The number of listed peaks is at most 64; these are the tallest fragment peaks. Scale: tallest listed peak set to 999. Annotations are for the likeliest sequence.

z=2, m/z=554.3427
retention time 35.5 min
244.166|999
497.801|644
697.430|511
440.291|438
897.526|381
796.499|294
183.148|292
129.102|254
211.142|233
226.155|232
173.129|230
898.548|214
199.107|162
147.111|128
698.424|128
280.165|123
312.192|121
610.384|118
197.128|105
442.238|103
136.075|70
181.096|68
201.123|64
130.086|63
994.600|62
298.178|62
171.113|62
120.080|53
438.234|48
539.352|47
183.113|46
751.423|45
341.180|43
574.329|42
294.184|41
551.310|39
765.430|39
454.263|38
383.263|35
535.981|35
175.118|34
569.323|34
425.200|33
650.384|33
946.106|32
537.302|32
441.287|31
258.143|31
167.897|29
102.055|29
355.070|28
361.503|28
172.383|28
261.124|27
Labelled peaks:
| m/z | ion |
|---|---|
| 147.111 | y1 |
| 244.166 | y2 |
| 440.291 | y4 |
| 539.352 | y5 |
| 610.384 | y6 |
| 697.430 | y7 |
| 796.499 | y8 |
| 897.526 | y9 |
| 994.600 | y10 |
| 497.801 | y10++ |
| 211.142 | b2 |
| 312.192 | b3 |
| 569.323 | b6 |
| 129.102 | y1-H2O |
| 130.086 | y1-NH3 |
| 226.155 | y2-H2O |
| 294.184 | b3-H2O |
| 551.310 | b6-H2O |
| 650.384 | b7-H2O |
| 183.148 | a2 |
| 171.113 | int. AV |
| 173.129 | int. TV-CO |
| 181.096 | int. PT-H2O |
| 183.113 | int. TV-H2O |
| 197.128 | int. VP |
| 199.107 | int. PT |
| 201.123 | int. TV |
| 258.143 | int. VSA |
| 280.165 | int. PTV-H2O |
| 298.178 | int. PTV |
Shortlist:
- LPTVSAVPVPK | 0.99
Modifications: none | Chemical formula: C52H90N12O14 | Calculated mass: 1106.6699 Da | Matched intensity: 83% | Backbone bonds with an ion: 9 of 10 | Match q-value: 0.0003 | Protein: UPF0340 protein YwlG (ywlG, P39157) | Residues: 92-102 | Observed mass: 1106.671 Da

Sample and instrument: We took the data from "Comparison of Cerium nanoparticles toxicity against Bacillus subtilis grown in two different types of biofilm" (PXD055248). Organism(s): Bacillus subtilis. Cell pellets lysed in urea/CTAB buffer, proteins embedded in photopolymerised polyacrylamide plugs, reduced, alkylated, in-gel trypsin digestion; nanoLC C18 (nanoACQUITY) coupled to Q Exactive Plus, positive mode, top-10 data-dependent HCD. The sample: strain: NCIB3610. Cleavage enzyme: trypsin.